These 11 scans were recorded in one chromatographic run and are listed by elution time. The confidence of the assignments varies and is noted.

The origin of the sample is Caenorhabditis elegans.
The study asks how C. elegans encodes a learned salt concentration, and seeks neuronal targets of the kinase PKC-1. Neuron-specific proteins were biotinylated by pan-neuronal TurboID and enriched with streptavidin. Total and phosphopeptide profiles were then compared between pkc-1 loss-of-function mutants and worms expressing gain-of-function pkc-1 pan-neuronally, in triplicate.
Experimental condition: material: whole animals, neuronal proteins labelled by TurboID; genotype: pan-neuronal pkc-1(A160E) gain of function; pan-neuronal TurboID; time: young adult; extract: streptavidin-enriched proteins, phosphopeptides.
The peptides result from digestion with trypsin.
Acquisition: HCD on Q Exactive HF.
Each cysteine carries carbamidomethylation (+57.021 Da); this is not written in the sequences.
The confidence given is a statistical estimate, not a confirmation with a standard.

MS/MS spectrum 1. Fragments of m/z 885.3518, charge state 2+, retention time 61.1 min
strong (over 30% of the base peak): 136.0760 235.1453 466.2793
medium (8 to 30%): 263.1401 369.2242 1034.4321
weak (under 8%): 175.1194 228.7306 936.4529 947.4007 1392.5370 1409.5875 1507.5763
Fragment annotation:
466.2793 → y4+
235.1453 → a2+
136.0760 → imm. Y
1034.4321 → y9+
369.2242 → y3+
263.1401 → b2+
936.4529 → y9-H3PO4+
1507.5763 → y13+
947.4007 → y8+
1392.5370 → y12+
1409.5875 → y13-H3PO4+
175.1194 → y1+
Putative IDs:
1. YVDDNESGQDT(+79.97)PPPR (probable, 90%)
2. YVDDNES(+79.97)GQDTPPPR (unlikely, 5%)
The fragments leave the site open.
Chemical formula: C70H105N20O32P
Share of listed intensity explained: 97%
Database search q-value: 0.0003

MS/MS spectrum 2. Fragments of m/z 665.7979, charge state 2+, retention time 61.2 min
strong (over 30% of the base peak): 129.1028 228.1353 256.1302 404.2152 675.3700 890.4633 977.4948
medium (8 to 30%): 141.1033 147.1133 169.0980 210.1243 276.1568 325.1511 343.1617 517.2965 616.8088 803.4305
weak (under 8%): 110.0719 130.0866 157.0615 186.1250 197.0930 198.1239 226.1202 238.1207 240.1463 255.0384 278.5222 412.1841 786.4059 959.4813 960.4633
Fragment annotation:
977.4948 → y10+
256.1302 → b3-H3PO4+
675.3700 → y7+
129.1028 → y1-H2O+
404.2152 → y4+
890.4633 → y9+
343.1617 → b4-H3PO4+
147.1133 → y1+
276.1568 → y2+
517.2965 → y5+
803.4305 → y8+
616.8088 → parent-H3PO4++
786.4059 → y8-NH3+
157.0615 → b2-H3PO4+
960.4633 → y10-NH3+
959.4813 → y10-H2O+
255.0384 → b2+
130.0866 → y1-NH3+
Putative IDs:
1. SS(+79.97)VSSQGTIGAEK (likely, 75%)
2. S(+79.97)SVSSQGTIGAEK (unlikely, 20%)
The fragments leave the site open.

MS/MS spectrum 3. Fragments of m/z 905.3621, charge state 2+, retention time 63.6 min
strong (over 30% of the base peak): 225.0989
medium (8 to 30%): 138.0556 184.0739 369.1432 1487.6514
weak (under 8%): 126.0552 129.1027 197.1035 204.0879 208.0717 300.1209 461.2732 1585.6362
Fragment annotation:
225.0989 → b2+
1487.6514 → y15-H3PO4+
129.1027 → y1-H2O+
1585.6362 → y15+
461.2732 → y5+
197.1035 → a2+
300.1209 → internal PDS
Putative IDs:
1. SHPDSVEES(+79.97)DGEGLGSK (unlikely, 30%)
2. SHPDS(+79.97)VEESDGEGLGSK (unlikely, 25%)
The fragments leave the site open.

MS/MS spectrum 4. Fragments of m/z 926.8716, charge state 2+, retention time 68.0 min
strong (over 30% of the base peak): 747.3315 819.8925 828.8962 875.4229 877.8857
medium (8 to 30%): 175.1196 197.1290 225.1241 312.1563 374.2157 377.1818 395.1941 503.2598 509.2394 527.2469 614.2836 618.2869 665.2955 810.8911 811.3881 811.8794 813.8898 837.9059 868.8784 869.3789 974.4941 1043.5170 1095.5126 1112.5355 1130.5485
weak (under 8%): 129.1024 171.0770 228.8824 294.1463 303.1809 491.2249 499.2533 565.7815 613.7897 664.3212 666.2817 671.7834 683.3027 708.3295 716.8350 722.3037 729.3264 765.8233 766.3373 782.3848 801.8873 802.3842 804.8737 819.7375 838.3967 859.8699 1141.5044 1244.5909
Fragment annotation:
877.8857 → parent-H3PO4++
875.4229 → y7+
747.3315 → y6+
225.1241 → b2-H3PO4+
503.2598 → y4+
312.1563 → b3-H3PO4+
175.1196 → y1+
974.4941 → y8+
618.2869 → y5+
1130.5485 → y10-H3PO4+
527.2469 → b5-H3PO4+
374.2157 → y3+
1043.5170 → y9-H3PO4+
614.2836 → b6-H3PO4+
716.8350 → y13-H3PO4++
1244.5909 → y11-H3PO4+
765.8233 → y13++
722.3037 → y12++
565.7815 → y10-H3PO4++
671.7834 → y11++
303.1809 → y2+
1141.5044 → y9+
729.3264 → y6-H2O+
Putative IDs:
1. (+42.01)-S(+79.97)LSTNSS(+79.97)VKEDEAQR (probable, 85%)
2. (+42.01)-SLS(+79.97)TNSS(+79.97)VKEDEAQR (unlikely, 10%)
The fragments leave the site open.
Chemical formula: C67H115N21O36P2
Share of listed intensity explained: 43%
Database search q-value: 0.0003

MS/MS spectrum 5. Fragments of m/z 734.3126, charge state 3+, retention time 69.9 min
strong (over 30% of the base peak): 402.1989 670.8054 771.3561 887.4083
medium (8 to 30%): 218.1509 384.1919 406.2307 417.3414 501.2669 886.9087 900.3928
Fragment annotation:
402.1989 → b4+
670.8054 → y13-H3PO4++
771.3561 → y7+
501.2669 → b5+
900.3928 → y8+
218.1509 → y2+
886.9087 → y17-H3PO4++
384.1919 → b4-H2O+
406.2307 → y4+
Putative IDs:
1. SDKAVFDGADS(+79.97)KEYSDSTAK (probable, 90%)
Chemical formula: C89H138N23O40P
Share of listed intensity explained: 82%
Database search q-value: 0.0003

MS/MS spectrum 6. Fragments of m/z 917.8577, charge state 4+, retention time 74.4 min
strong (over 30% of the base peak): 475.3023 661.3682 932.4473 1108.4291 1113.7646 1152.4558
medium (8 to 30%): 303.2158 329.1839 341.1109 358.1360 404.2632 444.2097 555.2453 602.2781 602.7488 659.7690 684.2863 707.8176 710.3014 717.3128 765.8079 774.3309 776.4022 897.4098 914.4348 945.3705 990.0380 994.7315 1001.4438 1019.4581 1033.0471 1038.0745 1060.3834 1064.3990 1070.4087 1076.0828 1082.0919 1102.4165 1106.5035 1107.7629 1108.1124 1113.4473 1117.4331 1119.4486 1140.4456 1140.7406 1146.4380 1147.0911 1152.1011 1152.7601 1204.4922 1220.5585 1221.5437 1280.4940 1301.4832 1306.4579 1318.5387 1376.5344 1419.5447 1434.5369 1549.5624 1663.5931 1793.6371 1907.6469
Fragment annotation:
661.3682 → y6+
475.3023 → y4+
932.4473 → y9-H3PO4+
358.1360 → internal NDQ
602.7488 → y11++
1152.1011 → y29+++
1204.4922 → y11+
444.2097 → b4+
765.8079 → y14-NH3++
1318.5387 → y12+
404.2632 → y3+
1106.5035 → y11-H3PO4+
776.4022 → y7+
329.1839 → b3+
1220.5585 → y12-H3PO4+
710.3014 → y13++
659.7690 → y12++
774.3309 → y14++
1280.4940 → y22++
945.3705 → y17-NH3++
1033.0471 → y26+++
684.2863 → b6-NH3+
555.2453 → b5-NH3+
303.2158 → y2+
990.0380 → y25+++
Putative IDs:
1. TLNDQETFCHEEEEDEDQTNSSSS(+79.97)DGEATKR (possible, 60%)
2. TLNDQETFCHEEEEDEDQTNSSS(+79.97)SDGEATKR (unlikely, 30%)
The fragments leave the site open.

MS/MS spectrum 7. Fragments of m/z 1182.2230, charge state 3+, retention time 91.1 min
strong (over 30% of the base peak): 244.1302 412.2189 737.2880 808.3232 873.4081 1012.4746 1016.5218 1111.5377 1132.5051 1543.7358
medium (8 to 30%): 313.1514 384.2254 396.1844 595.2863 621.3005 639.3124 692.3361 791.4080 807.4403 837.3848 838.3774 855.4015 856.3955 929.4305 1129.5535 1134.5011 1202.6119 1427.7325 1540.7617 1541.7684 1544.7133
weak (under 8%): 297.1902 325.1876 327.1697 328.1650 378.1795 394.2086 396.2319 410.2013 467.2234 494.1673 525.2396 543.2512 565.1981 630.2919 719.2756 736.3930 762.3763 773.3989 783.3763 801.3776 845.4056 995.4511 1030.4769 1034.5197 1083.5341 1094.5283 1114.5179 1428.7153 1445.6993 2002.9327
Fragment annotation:
737.2880 → y7+
873.4081 → b9+
1132.5051 → y12+
808.3232 → y8+
244.1302 → y2+
1543.7358 → y17+
412.2189 → internal PSAGV
856.3955 → b9-NH3+
855.4015 → b9-H2O+
313.1514 → internal PSAG
639.3124 → y7-H3PO4+
327.1697 → y3-H3PO4+
1034.5197 → y12-H3PO4+
494.1673 → internal PGGTT(+79.97)
328.1650 → b3+
630.2919 → b6+
325.1876 → internal AGVP
543.2512 → b5+
565.1981 → y5-H2O+
525.2396 → b5-H2O+
719.2756 → y7-H2O+
Putative IDs:
1. AQQSQSSGVPGTNTTTQGATVPSAGVPAGVAPGGTT(+79.97)PQ (probable, 85%)
2. AQQSQSSGVPGTNTTTQGATVPSAGVPAGVAPGGT(+79.97)TPQ (unlikely, 5%)
The fragments leave the site open.
Chemical formula: C143H235N44O59P
Share of listed intensity explained: 49%

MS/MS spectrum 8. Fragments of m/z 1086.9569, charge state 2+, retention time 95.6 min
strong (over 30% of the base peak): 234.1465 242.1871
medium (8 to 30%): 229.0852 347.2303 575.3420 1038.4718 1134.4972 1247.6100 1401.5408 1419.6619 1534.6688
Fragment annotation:
234.1465 → y2+
242.1871 → internal IK
1419.6619 → y13+
347.2303 → y3+
575.3420 → y5+
1534.6688 → y14+
1401.5408 → b14-H3PO4+
1247.6100 → y11+
1134.4972 → y10+
Putative IDs:
1. IGTAS(+79.97)EDGDIDDDDVEVIKS (possible, 45%)
2. IGT(+79.97)ASEDGDIDDDDVEVIKS (possible, 45%)
The fragments leave the site open.

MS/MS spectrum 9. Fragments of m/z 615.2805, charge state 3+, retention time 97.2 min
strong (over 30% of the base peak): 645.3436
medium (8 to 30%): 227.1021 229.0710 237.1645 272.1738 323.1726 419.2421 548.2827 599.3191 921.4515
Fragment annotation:
645.3436 → y5+
323.1726 → y5++
921.4515 → y7+
419.2421 → y3+
227.1021 → internal PE
272.1738 → y2+
548.2827 → y4+
599.3191 → b6-H3PO4+
Putative IDs:
1. TNKTAT(+79.97)PEEFPEFPR (possible, 60%)
2. T(+79.97)NKTATPEEFPEFPR (unlikely, 20%)
3. TNKT(+79.97)ATPEEFPEFPR (unlikely, 10%)
The fragments leave the site open.

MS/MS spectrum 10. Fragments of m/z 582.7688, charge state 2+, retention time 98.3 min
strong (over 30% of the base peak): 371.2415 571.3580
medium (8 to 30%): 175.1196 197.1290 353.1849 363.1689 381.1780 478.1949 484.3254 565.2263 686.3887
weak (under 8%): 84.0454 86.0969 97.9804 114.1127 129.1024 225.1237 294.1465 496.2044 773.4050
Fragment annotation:
371.2415 → y3+
571.3580 → y5+
175.1196 → y1+
686.3887 → y6+
381.1780 → b4-H3PO4+
484.3254 → y4+
197.1290 → a2+
86.0969 → imm. L/I
294.1465 → b3-H3PO4+
496.2044 → b5-H3PO4+
84.0454 → a1+
225.1237 → b2+
Putative IDs:
1. (-17.03)-QLS(+79.97)SDSLPVR (probable, 95%)
2. (-17.03)-QLSS(+79.97)DSLPVR (unlikely, 5%)
The fragments leave the site open.
Chemical formula: C46H78N13O20P
Share of listed intensity explained: 74%
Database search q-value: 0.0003

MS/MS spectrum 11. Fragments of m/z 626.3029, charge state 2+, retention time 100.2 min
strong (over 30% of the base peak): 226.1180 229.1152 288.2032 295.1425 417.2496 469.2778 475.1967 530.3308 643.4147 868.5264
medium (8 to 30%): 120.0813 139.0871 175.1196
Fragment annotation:
643.4147 → y5+
469.2778 → y8-H3PO4++
530.3308 → y4+
288.2032 → y2+
417.2496 → y3+
226.1180 → internal PQ
868.5264 → y7+
175.1196 → y1+
Putative IDs:
1. ESS(+79.97)PQLLELR (probable, 95%)
Chemical formula: C50H87N14O21P
Share of listed intensity explained: 69%